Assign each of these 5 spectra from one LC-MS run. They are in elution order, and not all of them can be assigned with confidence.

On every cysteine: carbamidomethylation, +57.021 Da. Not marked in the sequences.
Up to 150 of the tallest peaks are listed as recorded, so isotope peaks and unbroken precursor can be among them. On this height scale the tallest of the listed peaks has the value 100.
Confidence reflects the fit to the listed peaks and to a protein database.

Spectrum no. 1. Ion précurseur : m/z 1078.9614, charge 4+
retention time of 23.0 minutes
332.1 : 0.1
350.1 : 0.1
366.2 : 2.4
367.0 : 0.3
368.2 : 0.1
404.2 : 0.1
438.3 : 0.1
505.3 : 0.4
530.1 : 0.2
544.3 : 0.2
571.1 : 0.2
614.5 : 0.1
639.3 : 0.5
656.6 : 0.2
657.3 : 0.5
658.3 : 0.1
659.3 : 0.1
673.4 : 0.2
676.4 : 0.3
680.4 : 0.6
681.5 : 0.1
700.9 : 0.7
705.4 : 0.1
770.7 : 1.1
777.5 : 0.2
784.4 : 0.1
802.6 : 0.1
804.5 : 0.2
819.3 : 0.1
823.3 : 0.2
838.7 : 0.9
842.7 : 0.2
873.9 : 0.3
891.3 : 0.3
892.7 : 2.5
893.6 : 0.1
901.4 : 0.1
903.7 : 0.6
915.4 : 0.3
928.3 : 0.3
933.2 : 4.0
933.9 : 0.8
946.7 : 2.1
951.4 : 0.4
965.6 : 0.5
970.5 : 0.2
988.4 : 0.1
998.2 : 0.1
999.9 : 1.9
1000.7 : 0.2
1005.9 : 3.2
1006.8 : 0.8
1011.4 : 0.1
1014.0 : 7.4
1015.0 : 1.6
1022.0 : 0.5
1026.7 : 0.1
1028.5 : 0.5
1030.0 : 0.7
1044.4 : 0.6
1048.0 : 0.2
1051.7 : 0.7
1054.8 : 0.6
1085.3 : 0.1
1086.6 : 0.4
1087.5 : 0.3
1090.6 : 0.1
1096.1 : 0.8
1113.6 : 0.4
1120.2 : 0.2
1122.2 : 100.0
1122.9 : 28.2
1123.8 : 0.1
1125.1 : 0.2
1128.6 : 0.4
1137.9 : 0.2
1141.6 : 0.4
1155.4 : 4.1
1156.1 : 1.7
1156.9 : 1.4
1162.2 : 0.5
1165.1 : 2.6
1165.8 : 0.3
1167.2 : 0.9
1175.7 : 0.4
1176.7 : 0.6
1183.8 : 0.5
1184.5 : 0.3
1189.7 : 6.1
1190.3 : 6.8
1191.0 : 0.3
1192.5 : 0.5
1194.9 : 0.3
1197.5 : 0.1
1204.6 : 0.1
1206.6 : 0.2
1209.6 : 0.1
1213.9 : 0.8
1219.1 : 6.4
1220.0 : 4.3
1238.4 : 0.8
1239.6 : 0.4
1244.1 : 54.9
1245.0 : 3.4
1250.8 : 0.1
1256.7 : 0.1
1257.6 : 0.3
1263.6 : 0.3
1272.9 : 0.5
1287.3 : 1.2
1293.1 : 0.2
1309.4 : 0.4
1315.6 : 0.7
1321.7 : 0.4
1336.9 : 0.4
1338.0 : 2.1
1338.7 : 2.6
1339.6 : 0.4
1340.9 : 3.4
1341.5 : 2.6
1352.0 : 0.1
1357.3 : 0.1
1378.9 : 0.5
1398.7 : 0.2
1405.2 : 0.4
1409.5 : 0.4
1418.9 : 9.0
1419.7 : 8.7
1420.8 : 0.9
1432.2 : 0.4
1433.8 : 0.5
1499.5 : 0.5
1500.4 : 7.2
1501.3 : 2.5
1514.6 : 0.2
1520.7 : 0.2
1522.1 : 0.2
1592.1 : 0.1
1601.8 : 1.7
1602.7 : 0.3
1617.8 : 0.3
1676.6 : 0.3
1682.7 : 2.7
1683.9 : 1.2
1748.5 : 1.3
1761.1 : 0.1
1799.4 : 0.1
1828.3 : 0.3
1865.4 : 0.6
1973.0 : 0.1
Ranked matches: unidentified

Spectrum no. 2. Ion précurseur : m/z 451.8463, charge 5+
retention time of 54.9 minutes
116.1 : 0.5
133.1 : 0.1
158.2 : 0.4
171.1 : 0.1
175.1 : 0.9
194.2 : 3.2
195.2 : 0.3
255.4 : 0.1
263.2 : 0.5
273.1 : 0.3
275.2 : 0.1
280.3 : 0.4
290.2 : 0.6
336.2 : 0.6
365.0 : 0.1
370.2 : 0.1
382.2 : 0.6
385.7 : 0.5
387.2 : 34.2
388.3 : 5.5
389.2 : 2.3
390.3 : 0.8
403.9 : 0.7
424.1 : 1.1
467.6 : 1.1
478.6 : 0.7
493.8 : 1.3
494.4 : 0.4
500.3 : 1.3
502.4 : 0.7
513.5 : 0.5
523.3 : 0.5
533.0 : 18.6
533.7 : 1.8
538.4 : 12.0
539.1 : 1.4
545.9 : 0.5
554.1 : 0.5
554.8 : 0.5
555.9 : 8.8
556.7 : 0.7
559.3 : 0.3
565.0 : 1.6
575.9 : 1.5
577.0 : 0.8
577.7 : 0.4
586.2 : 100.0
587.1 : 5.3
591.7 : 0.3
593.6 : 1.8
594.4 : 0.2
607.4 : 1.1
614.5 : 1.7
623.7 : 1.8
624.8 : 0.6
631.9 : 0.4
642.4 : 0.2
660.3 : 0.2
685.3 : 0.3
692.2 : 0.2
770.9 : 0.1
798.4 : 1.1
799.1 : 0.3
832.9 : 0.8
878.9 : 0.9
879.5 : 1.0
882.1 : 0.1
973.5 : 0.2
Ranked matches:
1. [+27.9949]-TEQITKNIQELLRAAQENK: 40%
Identified fragments:
- 586.2: y10++ or y15+++
- 387.2: b3+
- 533.0: b13+++
- 388.3: b3+ isotope
- 194.2: b3++

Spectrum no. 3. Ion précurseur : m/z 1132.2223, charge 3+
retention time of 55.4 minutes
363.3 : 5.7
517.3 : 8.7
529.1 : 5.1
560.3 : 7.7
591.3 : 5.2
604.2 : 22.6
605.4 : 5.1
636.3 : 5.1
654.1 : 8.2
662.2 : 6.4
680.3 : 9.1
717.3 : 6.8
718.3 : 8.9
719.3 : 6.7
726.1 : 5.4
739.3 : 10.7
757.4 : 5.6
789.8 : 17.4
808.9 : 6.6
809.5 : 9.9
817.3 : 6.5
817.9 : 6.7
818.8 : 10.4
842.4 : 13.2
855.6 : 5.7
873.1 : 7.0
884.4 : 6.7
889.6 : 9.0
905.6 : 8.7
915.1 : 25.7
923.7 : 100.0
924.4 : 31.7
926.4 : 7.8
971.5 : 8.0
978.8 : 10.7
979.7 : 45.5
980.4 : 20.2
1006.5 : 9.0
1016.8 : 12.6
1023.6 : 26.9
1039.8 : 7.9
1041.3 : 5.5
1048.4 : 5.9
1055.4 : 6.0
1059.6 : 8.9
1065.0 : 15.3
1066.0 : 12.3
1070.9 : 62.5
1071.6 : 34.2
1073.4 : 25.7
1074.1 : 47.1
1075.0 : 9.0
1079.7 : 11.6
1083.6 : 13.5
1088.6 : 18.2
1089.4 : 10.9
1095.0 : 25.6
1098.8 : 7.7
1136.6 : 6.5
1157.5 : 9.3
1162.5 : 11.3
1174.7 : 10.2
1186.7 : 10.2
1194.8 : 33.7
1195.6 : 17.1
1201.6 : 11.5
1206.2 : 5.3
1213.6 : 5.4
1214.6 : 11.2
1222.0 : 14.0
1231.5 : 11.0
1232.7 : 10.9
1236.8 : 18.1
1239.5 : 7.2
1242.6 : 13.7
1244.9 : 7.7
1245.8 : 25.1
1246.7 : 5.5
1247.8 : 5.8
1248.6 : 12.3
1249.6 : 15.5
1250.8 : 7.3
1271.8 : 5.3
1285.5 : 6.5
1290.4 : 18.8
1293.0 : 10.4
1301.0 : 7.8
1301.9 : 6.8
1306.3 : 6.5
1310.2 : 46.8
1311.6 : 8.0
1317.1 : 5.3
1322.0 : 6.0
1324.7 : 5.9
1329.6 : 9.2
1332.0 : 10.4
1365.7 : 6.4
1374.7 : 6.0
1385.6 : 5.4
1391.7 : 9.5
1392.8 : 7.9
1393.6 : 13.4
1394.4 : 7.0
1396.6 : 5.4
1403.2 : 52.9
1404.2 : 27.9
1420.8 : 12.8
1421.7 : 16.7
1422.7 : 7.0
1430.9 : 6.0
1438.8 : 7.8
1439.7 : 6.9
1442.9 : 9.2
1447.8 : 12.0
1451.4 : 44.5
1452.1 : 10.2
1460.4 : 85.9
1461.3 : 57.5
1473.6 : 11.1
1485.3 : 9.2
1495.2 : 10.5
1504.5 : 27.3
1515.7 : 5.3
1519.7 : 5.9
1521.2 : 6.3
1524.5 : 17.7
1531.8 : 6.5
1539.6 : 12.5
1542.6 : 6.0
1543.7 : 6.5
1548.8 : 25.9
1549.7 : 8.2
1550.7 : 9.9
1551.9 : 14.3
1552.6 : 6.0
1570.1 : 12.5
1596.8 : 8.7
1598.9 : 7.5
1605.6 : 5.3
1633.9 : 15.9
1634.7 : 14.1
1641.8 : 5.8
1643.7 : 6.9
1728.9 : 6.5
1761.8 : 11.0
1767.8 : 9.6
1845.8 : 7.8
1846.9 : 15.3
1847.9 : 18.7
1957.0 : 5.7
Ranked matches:
1. IAYKNWETEITAQPDGGKTEN[+0.9840]CAVLSGAANGK: 65%
2. IAYKNWETEITAQPDGGKTENCAVLSGAAN[+0.9840]GK: 10%
3. IAYKNWETEITAQ[+0.9840]PDGGKTENCAVLSGAANGK: 10%
Too few site-determining ions to place the modification firmly.
Protein: Tetranectin (CLEC3B, P05452)
Identified fragments, taking the likeliest candidate:
- 923.7: y19++
- 1460.4: y28++
- 1070.9: y30+++
- 1403.2: y27++
- 1074.1: y22++
- 1310.2: y26++
- 1451.4: y28-H2O++
- 1194.8: y24++
- 1023.6: y21++
- 1548.8: b13+
- 915.1: y19-H2O++
- 1245.8: y25++ or b22-H2O++
- 604.2: y7+
- 1290.4: b23++
- 1847.9: y19+ isotope
- 1524.5: y29++
- 789.8: y16++
- 1846.9: y19+
- 1083.6: b31+++
- 1420.8: b12+
- 1016.8: y29+++
- 1539.6: b29++
- 1248.6: b10+
- 1162.5: y12+
- 1231.5: b10-NH3+
- 1174.7: b21++
- 1006.5: b8+
- 905.6: b7+
- 517.3: y6+
- 1549.7: b13+ isotope
- 717.3: y8+
- 817.9: y17++
- 1531.8: b13-NH3+
- 1374.7: y14-H2O+
- 605.4: y7+ isotope

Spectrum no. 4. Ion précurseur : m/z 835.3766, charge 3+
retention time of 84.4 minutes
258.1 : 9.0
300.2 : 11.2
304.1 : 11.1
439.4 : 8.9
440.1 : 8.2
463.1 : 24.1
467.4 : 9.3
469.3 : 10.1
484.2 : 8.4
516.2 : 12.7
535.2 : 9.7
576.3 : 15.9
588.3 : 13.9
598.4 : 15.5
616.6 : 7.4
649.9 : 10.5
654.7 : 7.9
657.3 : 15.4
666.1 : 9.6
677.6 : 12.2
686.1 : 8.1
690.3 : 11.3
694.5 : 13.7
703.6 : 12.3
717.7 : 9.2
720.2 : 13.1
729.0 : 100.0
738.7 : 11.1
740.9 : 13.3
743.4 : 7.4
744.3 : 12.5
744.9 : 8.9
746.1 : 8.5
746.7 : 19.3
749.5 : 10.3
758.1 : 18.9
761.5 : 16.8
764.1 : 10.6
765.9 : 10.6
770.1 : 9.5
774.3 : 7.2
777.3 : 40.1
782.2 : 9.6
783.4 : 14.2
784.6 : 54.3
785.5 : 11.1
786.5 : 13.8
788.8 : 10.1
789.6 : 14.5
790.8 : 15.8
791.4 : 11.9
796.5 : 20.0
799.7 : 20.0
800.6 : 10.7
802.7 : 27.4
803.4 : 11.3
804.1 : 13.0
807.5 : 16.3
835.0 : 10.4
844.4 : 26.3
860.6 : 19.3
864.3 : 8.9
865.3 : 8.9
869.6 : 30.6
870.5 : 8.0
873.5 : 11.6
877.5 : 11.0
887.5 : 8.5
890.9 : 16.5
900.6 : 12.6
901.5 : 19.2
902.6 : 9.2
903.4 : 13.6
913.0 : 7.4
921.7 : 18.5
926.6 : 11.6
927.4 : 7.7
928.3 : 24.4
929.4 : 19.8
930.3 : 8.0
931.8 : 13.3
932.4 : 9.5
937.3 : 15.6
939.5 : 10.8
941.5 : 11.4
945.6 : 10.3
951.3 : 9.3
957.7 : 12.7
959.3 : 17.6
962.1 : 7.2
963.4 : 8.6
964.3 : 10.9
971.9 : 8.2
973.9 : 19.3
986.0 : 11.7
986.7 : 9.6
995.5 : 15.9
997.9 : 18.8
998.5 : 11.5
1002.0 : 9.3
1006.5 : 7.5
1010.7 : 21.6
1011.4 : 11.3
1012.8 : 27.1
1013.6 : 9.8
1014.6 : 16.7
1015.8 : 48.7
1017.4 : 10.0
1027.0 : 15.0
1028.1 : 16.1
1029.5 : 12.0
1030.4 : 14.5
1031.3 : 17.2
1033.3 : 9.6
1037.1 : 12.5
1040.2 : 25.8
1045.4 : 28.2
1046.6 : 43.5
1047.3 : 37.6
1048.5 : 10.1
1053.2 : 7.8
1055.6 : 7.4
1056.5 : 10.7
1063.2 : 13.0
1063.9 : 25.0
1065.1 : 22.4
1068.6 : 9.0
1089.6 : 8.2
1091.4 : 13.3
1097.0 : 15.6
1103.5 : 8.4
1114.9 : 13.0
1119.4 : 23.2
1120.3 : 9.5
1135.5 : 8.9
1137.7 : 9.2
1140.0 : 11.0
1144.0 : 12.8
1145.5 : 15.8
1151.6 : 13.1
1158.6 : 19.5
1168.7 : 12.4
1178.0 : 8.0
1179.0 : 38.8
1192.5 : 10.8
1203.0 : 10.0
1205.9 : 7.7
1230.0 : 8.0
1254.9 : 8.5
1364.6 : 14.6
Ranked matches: unassigned

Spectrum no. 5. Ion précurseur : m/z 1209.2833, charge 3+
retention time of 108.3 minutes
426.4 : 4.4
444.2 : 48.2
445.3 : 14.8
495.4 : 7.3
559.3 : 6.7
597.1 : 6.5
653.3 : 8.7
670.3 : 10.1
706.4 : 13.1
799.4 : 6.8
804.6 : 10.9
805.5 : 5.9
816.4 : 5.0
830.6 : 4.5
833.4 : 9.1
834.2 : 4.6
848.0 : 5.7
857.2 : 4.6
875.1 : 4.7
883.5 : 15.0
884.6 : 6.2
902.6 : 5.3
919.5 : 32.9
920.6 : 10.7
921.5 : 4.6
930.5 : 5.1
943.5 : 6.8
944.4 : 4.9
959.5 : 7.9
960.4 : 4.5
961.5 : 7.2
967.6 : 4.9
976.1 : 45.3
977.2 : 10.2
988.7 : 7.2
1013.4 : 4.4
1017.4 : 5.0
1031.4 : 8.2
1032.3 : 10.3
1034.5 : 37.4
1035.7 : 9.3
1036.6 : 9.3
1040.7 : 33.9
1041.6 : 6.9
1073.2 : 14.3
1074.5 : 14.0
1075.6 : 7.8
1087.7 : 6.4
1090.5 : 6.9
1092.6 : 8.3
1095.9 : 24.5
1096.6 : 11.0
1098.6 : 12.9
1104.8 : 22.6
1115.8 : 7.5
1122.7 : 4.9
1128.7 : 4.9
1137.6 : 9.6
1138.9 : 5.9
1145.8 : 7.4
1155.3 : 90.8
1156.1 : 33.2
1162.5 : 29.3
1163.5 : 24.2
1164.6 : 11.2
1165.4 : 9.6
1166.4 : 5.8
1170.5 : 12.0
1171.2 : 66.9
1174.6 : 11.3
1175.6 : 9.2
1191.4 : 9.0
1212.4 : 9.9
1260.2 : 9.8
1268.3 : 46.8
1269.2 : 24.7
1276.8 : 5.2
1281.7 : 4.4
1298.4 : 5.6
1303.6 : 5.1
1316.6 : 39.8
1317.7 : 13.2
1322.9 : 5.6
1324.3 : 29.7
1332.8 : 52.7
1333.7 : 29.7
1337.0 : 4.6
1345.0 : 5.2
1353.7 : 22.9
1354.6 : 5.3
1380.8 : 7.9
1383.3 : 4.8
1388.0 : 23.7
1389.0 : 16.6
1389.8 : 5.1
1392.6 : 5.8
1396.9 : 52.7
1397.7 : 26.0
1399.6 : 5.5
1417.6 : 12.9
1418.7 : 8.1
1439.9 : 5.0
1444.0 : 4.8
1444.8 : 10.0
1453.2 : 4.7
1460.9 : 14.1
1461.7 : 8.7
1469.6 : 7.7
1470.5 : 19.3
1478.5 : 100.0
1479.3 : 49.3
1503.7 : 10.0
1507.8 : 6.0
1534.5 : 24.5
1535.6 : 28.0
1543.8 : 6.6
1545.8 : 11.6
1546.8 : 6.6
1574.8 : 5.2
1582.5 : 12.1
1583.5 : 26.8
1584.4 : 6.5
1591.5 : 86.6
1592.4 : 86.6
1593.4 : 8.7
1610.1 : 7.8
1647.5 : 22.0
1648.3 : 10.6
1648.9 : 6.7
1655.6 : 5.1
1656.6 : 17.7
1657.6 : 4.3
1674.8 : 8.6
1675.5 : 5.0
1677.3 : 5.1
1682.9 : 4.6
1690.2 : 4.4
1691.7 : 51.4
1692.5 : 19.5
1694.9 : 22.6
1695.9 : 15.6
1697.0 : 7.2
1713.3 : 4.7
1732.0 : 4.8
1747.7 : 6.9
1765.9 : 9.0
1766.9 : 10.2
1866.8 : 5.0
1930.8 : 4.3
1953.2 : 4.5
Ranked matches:
1. DKAQNLYQELLTQEGQASFQGLKDNVFDGLVR picked at isotope +1: 85%
Mods: none | Calculated mass: 3623.8220 Da | Protein: Apolipoprotein B-100 (APOB, P04114) | Residues the ladder does not order: D1-K2, A3-L6, F19-L22, N25-V26, G29-R32
Identified fragments:
- 1478.5: y26++
- 1155.3: y21++
- 1591.5: b28++
- 1332.8: y12+ or y24++
- 1396.9: y25++
- 1691.7: y30++
- 444.2: y4+
- 1268.3: y23++
- 976.1: y18++
- 1316.6: b11+
- 1034.5: y9+
- 1040.7: y19++
- 919.5: y8+
- 1162.5: y10+
- 1163.5: y10+ isotope
- 1353.7: b24++
- 1694.9: y15+
- 1104.8: y20++
- 1695.9: y15+ isotope
- 883.5: y16++
- 445.3: y4+ isotope
- 1317.7: b11+ isotope
- 706.4: y6+
- 1417.6: b12+
- 1582.5: b28-H2O++
- 1545.8: b13+
- 804.6: y14++
- 920.6: y8+ isotope
- 1766.9: y16+ isotope
- 670.3: b6+
- 1035.7: y9+ isotope
- 833.4: b7+
- 1765.9: y16+
- 653.3: b6-NH3+
- 1674.8: b14+
- 1418.7: b12+ isotope
- 961.5: b8+
- 1090.5: b9+
- 943.5: b8-H2O+
- 559.3: y5+
- 1546.8: b13+ isotope
- 1399.6: b12-H2O+
- 930.5: b16++
- 816.4: b7-NH3+
- 1732.0: b15+
- 1930.8: b17+

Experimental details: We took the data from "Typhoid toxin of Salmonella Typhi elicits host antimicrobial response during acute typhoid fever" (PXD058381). The sample is from Homo sapiens. Experimental condition: material: blood plasma, immunodepleted of 14 abundant proteins. Proteins were proteolysed with trypsin. The measurements used LTQ Orbitrap Elite as the mass spectrometer and CID for fragmentation. Low-resolution MS/MS; allow 0.5 m/z on fragment masses.